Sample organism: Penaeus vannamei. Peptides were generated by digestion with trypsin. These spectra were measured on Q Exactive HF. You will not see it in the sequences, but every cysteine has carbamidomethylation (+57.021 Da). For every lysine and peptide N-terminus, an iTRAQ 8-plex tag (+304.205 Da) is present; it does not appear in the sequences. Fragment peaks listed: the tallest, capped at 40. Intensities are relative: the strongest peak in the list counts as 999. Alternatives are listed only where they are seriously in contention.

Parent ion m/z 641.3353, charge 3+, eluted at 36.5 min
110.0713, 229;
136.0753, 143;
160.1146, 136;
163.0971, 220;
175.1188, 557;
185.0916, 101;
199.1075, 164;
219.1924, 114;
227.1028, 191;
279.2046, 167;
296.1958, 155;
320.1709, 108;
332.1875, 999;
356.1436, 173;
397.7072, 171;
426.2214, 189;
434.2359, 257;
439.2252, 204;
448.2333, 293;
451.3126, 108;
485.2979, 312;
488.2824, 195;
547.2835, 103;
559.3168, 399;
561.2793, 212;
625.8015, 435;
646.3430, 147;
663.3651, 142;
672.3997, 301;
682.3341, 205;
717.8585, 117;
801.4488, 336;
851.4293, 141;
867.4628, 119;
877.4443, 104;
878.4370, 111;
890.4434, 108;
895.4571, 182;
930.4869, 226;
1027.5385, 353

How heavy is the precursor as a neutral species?
Take the m/z, subtract 1.00728, multiply what remains by 3, and you get 1920.984 Da.

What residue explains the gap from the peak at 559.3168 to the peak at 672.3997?
Observed 113.0829, residue mass 113.0841, matched to leucine or isoleucine (L/I).

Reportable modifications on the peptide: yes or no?
No, none to report.

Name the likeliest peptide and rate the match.
  RSDMTPEELAALER [confident, 99%]

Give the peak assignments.
175.1188: y(1), 199.1075: internal TP, 227.1028: internal PE, 332.1875: b(3)++, 356.1436: internal PEE, 397.7072: b(4)++, 439.2252: b(5)-H2O++, 448.2333: b(5)++, 488.2824: y(4), 559.3168: y(5), 561.2793: b(7)++, 625.8015: b(8)++, 646.3430: b(3)-NH3, 663.3651: b(3), 672.3997: y(6), 682.3341: b(9)++, 717.8585: b(10)++, 801.4488: y(7), 867.4628: a(5), 877.4443: b(5)-H2O, 878.4370: b(5)-NH3, 895.4571: b(5), 930.4869: y(8), 1027.5385: y(9)

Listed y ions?
y1, y4, y5, y6, y7, y8 and y9.

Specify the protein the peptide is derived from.
Probable small nuclear ribonucleoprotein Sm D2 (C7M84_005998, A0A423TG80), residues 261 to 274.

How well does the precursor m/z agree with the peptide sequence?
Calculation gives m/z 641.3367, hence an error of -2.1 ppm.

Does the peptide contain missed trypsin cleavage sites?
Yes, 1: after R1.